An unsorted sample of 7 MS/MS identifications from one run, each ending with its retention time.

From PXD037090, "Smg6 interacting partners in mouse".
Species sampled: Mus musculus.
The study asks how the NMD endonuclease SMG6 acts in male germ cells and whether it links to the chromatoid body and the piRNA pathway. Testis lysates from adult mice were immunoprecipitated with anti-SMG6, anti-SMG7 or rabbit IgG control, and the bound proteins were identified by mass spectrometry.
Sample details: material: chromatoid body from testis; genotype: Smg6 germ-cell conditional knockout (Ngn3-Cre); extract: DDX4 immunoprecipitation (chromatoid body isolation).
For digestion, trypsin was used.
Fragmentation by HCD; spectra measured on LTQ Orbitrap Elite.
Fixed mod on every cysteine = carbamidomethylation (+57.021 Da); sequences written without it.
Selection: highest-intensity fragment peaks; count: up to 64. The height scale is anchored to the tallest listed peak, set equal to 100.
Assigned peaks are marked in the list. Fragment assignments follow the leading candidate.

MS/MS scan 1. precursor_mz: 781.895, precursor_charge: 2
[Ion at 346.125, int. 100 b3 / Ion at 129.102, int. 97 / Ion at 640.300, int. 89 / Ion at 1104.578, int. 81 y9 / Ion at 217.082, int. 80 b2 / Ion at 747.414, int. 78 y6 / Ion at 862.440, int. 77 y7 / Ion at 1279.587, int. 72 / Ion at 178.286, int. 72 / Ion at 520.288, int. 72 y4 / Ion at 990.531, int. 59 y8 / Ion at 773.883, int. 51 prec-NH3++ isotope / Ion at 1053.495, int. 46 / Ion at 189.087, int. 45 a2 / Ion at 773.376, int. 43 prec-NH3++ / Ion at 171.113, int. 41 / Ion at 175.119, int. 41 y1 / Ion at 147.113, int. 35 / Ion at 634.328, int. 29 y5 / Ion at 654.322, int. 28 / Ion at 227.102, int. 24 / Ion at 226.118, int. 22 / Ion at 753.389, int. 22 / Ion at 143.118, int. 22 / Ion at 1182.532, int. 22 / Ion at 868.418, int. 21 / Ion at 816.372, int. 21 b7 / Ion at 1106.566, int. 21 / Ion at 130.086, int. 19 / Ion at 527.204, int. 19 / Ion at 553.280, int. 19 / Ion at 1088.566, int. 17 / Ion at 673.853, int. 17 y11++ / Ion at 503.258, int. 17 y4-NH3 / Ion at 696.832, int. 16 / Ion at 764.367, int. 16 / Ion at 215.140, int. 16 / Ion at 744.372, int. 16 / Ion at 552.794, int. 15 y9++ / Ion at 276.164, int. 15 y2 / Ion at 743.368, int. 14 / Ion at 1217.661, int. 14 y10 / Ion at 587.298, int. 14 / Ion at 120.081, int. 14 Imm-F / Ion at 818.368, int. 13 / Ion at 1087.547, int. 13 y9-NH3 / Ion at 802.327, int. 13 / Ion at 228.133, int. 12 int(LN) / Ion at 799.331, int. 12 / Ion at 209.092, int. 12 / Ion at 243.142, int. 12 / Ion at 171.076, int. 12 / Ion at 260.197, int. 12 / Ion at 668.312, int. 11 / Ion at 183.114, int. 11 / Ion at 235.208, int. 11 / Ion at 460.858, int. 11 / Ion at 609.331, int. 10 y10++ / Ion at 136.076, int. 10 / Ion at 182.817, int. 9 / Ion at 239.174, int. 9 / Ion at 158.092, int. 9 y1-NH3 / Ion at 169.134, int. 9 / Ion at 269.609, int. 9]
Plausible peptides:
- SEELNKDLNPFTR, probability 99%
Eluted at 18.6 min

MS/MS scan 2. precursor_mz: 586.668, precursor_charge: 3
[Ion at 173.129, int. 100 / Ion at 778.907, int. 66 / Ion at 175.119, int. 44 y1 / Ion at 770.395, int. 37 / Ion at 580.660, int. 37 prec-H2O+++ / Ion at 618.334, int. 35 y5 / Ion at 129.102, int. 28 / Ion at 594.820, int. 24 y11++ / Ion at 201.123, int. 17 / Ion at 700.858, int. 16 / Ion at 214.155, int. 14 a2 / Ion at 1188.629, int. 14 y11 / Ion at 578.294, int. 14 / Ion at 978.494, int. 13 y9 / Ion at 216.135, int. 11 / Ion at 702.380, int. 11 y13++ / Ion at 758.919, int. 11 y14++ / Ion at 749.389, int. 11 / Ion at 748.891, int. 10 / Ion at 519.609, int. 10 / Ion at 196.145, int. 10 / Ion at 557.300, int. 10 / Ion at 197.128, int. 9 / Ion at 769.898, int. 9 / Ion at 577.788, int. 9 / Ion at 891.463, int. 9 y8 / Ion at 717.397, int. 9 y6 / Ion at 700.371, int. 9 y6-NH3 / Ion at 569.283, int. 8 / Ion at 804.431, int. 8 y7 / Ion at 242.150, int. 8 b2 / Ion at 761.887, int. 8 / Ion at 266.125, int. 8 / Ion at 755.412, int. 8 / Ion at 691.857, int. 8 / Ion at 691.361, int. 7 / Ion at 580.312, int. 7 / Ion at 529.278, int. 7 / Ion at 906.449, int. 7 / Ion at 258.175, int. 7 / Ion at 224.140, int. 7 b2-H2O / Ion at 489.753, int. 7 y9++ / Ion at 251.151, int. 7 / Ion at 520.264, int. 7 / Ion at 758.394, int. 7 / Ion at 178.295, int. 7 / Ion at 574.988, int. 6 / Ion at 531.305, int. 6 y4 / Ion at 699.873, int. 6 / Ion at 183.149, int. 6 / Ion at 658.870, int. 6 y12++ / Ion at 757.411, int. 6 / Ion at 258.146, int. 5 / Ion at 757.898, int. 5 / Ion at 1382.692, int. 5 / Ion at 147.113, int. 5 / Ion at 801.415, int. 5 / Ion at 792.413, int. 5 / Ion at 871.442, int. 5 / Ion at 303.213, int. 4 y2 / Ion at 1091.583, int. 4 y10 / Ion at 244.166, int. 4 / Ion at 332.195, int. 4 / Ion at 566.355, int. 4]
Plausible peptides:
- QLISKPLSSSVSNNKR, probability 99%
Eluted at 9.9 min

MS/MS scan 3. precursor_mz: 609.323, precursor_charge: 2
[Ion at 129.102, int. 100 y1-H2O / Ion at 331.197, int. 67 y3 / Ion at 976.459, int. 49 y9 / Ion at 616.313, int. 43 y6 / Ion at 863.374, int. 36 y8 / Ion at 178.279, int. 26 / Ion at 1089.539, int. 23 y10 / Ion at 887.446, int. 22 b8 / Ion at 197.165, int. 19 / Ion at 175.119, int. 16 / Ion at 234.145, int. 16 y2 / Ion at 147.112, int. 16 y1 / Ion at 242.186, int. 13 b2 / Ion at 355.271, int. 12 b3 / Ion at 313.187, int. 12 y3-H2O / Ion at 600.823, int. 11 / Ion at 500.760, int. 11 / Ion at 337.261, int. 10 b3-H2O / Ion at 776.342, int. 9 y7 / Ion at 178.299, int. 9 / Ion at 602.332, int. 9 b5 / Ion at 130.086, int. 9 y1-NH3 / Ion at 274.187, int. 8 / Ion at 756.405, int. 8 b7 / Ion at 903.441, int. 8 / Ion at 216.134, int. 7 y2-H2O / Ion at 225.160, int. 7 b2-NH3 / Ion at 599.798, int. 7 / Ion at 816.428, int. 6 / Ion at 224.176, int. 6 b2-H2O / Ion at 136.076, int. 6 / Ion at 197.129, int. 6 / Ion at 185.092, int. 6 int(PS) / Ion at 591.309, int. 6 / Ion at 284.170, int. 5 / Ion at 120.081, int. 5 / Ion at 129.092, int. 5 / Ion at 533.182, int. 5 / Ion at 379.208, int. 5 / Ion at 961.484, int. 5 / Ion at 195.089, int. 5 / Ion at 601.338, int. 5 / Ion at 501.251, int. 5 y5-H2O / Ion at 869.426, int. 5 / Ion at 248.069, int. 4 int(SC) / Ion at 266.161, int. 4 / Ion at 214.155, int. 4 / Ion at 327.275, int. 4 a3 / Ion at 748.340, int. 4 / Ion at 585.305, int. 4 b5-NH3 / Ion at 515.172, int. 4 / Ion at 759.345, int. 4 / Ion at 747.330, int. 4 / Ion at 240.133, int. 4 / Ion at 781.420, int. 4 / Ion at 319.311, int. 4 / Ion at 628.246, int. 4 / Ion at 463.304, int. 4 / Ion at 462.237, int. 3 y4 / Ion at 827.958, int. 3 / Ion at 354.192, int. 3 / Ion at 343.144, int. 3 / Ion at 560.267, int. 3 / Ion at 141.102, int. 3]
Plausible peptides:
- KLISCPGMPSK, probability 99%
Eluted at 11.0 min

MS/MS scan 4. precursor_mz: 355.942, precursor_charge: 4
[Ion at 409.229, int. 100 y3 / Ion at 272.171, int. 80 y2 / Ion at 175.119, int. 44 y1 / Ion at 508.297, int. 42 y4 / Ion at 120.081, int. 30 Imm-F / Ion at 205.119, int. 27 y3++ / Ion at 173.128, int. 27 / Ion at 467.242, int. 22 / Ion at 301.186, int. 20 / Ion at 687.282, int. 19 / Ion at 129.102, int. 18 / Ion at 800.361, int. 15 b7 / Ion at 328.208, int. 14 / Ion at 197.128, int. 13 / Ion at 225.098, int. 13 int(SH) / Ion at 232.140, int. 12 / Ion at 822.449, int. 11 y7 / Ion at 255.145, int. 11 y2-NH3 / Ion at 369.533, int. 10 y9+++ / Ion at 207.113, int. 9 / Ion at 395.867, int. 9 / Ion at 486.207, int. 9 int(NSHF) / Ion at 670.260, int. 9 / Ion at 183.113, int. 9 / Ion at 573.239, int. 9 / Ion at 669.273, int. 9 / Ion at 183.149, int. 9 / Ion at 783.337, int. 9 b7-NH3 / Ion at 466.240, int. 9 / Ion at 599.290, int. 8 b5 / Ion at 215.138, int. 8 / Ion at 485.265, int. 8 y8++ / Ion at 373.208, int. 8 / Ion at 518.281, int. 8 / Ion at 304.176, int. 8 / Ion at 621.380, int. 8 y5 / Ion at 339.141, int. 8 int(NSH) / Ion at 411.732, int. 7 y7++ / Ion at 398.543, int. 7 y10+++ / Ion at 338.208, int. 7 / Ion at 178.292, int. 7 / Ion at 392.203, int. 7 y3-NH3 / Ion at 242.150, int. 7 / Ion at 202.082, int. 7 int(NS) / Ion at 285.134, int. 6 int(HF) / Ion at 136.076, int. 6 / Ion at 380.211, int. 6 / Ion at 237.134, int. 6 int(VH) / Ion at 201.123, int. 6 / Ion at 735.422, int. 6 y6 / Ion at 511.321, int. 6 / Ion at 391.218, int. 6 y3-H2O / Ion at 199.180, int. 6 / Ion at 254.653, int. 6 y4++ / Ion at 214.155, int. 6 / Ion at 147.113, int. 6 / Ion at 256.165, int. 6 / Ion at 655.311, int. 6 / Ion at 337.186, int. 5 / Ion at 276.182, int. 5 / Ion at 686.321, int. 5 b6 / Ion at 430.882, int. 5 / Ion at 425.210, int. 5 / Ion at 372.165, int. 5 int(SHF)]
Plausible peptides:
- LNSHFSNLVHPR, probability 99%
Eluted at 12.3 min

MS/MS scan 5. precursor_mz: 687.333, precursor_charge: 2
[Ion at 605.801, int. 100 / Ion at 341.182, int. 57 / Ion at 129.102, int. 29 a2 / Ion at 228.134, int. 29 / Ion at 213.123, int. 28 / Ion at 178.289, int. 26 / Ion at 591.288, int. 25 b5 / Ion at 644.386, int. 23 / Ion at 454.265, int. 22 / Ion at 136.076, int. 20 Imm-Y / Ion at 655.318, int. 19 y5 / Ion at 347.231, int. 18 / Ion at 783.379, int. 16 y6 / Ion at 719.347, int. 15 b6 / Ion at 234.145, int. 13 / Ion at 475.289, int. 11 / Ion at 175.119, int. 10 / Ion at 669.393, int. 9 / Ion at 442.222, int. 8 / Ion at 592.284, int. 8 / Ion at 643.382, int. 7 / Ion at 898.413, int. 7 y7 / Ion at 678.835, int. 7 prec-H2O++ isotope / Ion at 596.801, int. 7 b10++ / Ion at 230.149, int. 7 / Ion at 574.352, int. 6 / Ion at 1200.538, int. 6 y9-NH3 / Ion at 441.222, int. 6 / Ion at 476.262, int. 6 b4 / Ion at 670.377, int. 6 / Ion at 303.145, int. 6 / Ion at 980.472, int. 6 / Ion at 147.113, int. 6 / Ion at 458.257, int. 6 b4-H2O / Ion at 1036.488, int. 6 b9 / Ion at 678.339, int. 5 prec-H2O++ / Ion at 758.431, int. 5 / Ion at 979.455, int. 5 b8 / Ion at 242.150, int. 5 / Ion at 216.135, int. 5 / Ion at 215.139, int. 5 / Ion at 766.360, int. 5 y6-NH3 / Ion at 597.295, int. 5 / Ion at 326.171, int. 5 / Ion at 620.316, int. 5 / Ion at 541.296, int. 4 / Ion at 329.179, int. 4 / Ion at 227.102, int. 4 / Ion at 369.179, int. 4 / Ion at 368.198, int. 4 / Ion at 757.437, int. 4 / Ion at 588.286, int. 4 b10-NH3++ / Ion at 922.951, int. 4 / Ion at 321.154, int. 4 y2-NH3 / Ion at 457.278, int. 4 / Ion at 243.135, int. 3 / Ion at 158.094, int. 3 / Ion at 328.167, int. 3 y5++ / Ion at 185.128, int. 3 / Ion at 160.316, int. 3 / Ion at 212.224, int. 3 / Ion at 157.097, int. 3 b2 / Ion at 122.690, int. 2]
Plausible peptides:
- GVYRDQPYGRY, probability 99%
Eluted at 11.0 min

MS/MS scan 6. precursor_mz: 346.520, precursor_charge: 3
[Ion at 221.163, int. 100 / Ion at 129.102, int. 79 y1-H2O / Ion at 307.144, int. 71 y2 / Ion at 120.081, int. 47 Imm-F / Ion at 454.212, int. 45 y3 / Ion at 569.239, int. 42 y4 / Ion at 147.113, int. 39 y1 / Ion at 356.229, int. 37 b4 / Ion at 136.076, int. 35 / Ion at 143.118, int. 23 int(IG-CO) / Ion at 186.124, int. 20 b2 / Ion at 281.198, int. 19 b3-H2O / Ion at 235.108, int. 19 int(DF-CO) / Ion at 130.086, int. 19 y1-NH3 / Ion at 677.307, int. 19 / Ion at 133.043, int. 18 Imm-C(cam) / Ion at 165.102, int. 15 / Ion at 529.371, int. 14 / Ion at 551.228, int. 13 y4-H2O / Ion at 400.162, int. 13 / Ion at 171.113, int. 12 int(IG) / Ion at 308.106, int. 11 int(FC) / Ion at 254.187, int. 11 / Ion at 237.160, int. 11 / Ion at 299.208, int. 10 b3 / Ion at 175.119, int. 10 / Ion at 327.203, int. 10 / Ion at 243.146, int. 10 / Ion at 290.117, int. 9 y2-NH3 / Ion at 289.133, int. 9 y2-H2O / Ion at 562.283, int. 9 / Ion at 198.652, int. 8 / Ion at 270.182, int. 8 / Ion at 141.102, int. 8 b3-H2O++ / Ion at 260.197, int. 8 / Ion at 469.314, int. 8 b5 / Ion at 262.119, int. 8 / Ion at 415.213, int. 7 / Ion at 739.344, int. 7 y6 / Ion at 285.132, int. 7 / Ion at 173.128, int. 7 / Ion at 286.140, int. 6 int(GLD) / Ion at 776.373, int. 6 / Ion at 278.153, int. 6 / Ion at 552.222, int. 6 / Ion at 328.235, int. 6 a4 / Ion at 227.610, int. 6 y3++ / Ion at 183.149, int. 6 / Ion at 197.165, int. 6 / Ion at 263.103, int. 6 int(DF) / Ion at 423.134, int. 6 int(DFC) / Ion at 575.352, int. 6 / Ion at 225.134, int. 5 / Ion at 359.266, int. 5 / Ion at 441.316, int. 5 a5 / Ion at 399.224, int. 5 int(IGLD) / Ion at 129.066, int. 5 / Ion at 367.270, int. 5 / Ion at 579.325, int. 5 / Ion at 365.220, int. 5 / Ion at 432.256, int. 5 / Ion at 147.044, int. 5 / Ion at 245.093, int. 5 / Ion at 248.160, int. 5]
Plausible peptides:
- GKIGLDFCK, probability 99%
Eluted at 14.3 min

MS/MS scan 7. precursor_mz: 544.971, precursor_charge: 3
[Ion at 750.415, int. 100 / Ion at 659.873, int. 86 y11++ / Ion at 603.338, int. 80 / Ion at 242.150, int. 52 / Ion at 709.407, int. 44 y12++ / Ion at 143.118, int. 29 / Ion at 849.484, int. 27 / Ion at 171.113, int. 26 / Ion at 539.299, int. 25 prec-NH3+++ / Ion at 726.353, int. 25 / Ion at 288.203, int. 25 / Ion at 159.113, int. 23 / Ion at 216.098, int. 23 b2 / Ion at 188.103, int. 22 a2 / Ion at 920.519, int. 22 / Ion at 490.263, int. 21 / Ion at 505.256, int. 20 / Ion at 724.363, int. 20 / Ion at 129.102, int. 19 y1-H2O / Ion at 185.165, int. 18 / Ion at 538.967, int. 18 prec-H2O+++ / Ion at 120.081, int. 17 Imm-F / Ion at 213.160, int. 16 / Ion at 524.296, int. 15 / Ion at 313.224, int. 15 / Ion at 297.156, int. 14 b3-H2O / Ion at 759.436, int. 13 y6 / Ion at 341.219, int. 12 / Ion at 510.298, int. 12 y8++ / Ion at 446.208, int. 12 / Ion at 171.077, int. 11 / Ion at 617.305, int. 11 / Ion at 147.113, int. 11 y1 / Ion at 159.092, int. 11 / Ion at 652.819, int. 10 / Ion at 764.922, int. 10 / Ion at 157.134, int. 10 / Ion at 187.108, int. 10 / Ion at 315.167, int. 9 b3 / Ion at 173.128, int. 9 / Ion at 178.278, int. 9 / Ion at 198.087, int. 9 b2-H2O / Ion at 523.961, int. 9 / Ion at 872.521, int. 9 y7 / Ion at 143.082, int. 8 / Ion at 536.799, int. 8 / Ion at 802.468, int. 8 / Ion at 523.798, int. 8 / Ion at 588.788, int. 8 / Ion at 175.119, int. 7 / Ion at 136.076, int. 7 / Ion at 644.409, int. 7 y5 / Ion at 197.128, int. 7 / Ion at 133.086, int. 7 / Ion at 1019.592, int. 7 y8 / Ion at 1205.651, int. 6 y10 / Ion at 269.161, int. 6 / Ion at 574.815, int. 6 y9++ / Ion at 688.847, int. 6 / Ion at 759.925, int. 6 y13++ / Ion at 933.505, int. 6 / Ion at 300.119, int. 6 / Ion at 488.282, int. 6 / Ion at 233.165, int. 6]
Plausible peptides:
- NTVLGEFIDKQLQK, probability 99%
Eluted at 25.6 min